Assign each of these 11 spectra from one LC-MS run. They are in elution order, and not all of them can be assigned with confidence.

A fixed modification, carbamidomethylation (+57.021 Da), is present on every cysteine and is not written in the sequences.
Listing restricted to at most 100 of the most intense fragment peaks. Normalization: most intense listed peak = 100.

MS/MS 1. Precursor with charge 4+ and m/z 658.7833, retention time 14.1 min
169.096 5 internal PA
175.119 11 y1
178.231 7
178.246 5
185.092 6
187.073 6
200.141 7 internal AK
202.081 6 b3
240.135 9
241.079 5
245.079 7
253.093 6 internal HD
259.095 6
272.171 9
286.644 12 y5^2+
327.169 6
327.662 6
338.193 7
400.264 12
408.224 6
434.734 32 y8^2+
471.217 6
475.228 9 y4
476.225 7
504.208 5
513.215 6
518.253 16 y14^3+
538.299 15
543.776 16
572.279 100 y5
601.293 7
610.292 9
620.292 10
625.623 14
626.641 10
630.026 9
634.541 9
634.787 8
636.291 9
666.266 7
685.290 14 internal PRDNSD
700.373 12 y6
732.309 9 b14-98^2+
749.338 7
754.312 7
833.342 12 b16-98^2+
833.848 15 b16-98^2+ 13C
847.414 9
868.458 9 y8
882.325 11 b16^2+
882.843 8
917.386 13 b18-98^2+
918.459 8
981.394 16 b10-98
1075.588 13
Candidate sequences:
* GGSSEELHDS[+79.9663]PRDNSDPAKPGNER via the M+1 peak - 0.70
* GGSS[+79.9663]EELHDSPRDNSDPAKPGNER via the M+1 peak - 0.15
* something unlisted - 0.15
From protein: Hepatoma-derived growth factor-related protein 2 (Hdgfl2, Q3UMU9)

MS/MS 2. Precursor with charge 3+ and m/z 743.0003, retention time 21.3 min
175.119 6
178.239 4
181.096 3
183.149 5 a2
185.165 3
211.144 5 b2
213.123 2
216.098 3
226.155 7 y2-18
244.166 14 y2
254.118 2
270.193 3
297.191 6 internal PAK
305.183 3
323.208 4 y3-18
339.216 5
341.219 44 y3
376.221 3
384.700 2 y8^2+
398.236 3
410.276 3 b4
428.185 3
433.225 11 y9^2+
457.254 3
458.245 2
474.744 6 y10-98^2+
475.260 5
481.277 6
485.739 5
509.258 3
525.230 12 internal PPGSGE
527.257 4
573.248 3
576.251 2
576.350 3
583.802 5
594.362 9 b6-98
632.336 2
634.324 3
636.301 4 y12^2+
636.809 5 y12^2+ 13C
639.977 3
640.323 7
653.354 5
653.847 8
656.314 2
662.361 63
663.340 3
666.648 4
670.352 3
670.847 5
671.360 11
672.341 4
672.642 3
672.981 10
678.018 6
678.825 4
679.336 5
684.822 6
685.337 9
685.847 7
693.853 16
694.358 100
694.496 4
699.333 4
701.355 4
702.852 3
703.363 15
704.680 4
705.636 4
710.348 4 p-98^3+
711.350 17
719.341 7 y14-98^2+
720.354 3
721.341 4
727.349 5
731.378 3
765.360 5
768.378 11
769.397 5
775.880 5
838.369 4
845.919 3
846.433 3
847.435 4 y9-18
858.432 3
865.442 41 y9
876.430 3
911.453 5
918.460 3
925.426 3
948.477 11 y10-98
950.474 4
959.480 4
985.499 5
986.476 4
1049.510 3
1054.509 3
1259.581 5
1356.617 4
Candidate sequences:
* IPAKT[+79.9663]TPS[+79.9663]PKT[+79.9663]PPGSGEPPK - 0.45
* IPAKTT[+79.9663]PS[+79.9663]PKT[+79.9663]PPGSGEPPK - 0.40
From protein: Microtubule-associated protein tau (Mapt, P10637)

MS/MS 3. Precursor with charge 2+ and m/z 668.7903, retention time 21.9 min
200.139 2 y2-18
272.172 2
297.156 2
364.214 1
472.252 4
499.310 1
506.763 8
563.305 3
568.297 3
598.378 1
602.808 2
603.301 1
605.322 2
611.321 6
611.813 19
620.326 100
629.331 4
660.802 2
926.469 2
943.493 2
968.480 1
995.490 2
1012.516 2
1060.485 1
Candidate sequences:
* GGGGS[+79.9663]PGACPALGAK - 0.25
* something unlisted - 0.75

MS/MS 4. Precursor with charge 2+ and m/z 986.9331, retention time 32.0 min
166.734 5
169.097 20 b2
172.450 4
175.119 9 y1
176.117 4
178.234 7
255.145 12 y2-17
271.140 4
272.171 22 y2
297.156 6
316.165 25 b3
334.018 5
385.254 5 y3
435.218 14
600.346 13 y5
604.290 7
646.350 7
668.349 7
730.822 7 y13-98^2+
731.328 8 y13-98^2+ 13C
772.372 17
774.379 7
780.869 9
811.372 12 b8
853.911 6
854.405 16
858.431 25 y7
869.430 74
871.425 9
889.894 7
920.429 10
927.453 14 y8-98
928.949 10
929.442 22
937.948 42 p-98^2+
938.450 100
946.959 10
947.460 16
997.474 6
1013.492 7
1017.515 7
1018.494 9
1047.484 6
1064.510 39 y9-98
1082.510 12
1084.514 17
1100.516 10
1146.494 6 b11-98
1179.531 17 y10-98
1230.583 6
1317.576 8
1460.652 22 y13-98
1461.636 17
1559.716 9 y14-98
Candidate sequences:
* PAFVGSHDHS[+79.9663]EESQLPR - 0.99
Elemental formula: C81H122N25O31P
Bonds covered: 8 of 16
From protein: Dickkopf-related protein 3 (Dkk3, Q9QUN9)

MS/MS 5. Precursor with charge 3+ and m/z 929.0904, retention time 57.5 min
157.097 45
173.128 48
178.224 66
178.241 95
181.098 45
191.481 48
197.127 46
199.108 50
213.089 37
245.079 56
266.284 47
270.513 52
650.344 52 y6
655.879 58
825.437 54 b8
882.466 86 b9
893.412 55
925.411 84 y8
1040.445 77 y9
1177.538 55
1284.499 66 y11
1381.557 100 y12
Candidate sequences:
* KASNPVEVGIQVT[+79.9663]PEDDDCLSTSSR via the M+1 peak - 0.90
Elemental formula: C110H183N32O48PS
Bonds covered: 7 of 24
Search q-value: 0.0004
From protein: BCL11 transcription factor A (Bcl11a, Q9QYE3)

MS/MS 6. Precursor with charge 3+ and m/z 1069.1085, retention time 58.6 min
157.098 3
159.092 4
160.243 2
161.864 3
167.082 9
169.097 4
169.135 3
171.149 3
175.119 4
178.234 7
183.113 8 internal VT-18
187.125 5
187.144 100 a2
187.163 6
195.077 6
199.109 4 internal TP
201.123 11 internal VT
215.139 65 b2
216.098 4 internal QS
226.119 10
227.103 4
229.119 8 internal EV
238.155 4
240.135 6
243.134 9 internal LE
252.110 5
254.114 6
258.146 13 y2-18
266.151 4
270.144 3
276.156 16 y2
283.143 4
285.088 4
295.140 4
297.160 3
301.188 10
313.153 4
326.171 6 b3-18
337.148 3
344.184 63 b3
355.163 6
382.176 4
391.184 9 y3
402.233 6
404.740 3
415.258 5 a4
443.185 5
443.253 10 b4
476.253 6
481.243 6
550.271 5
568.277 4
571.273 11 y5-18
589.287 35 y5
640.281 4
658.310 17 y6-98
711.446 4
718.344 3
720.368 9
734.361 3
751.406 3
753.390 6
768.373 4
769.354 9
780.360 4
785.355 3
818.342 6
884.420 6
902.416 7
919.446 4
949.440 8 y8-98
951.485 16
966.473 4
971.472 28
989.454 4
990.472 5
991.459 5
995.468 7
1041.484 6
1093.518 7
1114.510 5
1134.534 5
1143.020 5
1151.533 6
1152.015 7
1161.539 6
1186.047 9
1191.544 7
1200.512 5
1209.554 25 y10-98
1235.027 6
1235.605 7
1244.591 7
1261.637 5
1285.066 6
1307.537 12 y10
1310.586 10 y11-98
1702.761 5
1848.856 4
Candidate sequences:
* TLEVVS[+79.9663]PS[+79.9663]QSVTGSAGHTPYYQS[+79.9663]PTDEK - 0.90
Elemental formula: C128H200N33O57P3
Bonds covered: 7 of 27
From protein: Microtubule-associated protein 1B (Map1b, P14873)

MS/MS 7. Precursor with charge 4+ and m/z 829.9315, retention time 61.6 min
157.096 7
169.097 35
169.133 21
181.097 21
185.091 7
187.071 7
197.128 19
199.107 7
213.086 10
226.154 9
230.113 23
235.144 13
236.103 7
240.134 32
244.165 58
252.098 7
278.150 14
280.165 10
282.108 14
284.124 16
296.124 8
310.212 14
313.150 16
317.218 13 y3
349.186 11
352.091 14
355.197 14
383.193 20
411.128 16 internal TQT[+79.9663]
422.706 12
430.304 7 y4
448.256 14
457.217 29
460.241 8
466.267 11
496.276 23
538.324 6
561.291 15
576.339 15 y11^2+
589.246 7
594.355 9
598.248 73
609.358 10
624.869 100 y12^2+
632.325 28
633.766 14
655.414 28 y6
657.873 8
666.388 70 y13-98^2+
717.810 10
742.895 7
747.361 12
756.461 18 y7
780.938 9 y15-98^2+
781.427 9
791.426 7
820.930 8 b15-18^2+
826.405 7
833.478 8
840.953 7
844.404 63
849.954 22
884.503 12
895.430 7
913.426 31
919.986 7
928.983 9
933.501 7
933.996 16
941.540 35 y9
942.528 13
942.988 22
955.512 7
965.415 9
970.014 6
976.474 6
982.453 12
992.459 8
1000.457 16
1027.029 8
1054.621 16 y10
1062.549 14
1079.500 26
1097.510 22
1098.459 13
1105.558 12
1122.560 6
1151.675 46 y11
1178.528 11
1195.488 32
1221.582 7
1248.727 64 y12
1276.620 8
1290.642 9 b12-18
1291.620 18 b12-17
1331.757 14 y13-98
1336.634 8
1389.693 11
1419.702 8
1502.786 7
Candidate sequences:
* QPQITM[+15.9949]IPPSAQPPRTQT[+79.9663]PPLGQTPQLGLK - 0.45
* QPQIT[+79.9663]M[+15.9949]IPPSAQPPRTQTPPLGQTPQLGLK - 0.35
* something unlisted - 0.20

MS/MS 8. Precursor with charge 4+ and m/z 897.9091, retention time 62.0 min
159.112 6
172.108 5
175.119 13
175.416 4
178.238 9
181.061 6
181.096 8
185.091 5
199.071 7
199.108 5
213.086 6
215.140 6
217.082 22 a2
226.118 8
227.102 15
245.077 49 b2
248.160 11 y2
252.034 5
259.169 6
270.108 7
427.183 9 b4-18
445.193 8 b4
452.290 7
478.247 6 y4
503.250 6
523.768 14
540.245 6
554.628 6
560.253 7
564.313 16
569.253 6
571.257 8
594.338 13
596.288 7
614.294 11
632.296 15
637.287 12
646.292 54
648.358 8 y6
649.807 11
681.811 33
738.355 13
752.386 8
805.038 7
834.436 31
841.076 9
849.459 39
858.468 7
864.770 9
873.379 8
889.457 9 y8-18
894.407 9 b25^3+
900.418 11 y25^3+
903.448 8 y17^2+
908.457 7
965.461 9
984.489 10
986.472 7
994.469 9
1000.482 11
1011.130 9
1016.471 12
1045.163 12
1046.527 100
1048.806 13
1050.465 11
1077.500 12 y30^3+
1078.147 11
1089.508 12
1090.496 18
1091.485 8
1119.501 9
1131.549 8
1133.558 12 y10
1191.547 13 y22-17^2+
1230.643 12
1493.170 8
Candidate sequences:
* DELSLEDSSRGES[+79.9663]PVTADVSRGSPECVGLTETK via the M+1 peak - 0.45
* DELSLEDSSRGESPVTADVSRGS[+79.9663]PECVGLTETK via the M+1 peak - 0.10
* DELSLEDS[+79.9663]SRGESPVTADVSRGSPECVGLTETK via the M+1 peak - 0.10
* DELSLEDSS[+79.9663]RGESPVTADVSRGSPECVGLTETK via the M+1 peak - 0.10
* something unlisted - 0.25

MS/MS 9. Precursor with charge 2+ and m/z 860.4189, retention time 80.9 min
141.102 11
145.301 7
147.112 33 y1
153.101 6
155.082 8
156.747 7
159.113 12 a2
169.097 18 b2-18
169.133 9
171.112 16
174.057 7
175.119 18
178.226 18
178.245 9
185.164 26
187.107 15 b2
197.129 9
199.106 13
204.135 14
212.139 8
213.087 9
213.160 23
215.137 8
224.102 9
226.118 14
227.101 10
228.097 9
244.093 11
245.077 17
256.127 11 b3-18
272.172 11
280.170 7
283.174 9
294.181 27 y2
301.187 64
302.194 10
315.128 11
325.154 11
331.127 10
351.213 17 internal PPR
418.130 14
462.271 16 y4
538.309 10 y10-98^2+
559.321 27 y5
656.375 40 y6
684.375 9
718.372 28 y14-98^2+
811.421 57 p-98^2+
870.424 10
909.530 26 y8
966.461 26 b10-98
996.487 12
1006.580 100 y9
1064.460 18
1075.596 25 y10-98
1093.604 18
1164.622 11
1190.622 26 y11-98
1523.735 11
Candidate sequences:
* VSSSADS[+79.9663]PPRPPPAFK - 0.85
* something unlisted - 0.15
Elemental formula: C73H115N20O26P
Bonds covered: 8 of 15
From protein: Reticulon-4 (Rtn4, Q99P72)

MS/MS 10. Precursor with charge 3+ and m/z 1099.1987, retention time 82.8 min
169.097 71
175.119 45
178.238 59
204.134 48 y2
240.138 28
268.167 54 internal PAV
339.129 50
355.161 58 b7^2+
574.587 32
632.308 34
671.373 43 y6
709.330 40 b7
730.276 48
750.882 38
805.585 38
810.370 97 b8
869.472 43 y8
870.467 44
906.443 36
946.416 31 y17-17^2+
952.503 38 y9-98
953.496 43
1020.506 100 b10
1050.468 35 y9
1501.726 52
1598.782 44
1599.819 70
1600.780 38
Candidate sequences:
* GDLSQHATPLPTPAVLPGDS[+79.9663]PIT[+79.9663]PTPEQIGK via the M+1 peak - 0.25
* GDLSQHATPLPT[+79.9663]PAVLPGDSPIT[+79.9663]PTPEQIGK via the M+1 peak - 0.25
* something unlisted - 0.50

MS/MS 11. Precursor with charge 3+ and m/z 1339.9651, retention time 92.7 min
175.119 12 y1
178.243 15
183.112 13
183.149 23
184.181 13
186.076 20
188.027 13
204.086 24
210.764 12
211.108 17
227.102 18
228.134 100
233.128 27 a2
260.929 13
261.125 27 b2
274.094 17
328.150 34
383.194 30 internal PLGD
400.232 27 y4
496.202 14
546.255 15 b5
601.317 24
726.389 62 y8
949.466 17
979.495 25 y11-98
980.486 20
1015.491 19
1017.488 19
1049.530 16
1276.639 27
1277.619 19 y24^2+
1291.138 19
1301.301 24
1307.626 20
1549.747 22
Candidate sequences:
* YPLGDGCSTLLADVLQTHNTVFQEHAAPSS[+79.9663]PGTAPAGR via the M+2 peak - 0.45
* YPLGDGCSTLLADVLQTHNTVFQEHAAPS[+79.9663]SPGTAPAGR via the M+2 peak - 0.05
* something unlisted - 0.50

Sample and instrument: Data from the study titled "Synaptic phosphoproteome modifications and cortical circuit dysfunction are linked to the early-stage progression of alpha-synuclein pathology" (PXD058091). Species sampled: Mus musculus. The sample: strain: C57; material: sensorimotor cortex homogenate; treatment: alpha-synuclein preformed fibrils; time: 3 months post-injection; extract: phosphopeptide enrichment (PolyMAC). Peptides were produced with trypsin as the protease. MS/MS on Orbitrap Fusion Lumos, fragmentation by HCD.